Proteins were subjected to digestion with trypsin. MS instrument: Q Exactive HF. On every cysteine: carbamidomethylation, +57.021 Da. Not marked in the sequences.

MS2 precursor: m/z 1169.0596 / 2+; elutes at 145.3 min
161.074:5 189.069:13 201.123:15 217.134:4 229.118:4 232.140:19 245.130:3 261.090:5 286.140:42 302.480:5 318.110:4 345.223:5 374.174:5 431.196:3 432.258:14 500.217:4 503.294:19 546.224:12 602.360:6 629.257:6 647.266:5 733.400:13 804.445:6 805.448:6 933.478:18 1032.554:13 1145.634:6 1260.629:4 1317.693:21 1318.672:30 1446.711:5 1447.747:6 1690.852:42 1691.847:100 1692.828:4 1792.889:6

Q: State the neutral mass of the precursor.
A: The expression (m/z − 1.00728) × 2 evaluates to 2336.105 Da.

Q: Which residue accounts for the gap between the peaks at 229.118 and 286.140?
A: gap=57.022; residue=glycine (G); residue mass=57.021

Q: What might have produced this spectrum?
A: DIGMETPFEGDLVEAMVASIGR (high)

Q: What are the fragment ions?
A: 161.07 int. GM-CO, 189.07 int. GM, 201.12 a2+, 217.13 int. PF-CO, 229.12 b2+, 232.14 y2+, 245.13 int. PF, 261.09 int. ME, 286.14 b3+, 318.11 int. GME, 345.22 y3+, 374.17 int. PFE, 431.20 int. IGME, 432.26 y4+, 503.29 y5+, 546.22 b5+, 602.36 y6+, 629.26 b6-H2O+, 647.27 b6+, 733.40 y7+, 804.45 y8+, 933.48 y9+, 1032.55 y10+, 1145.63 y11+, 1317.69 y13+, 1446.71 y14+, 1690.85 y16+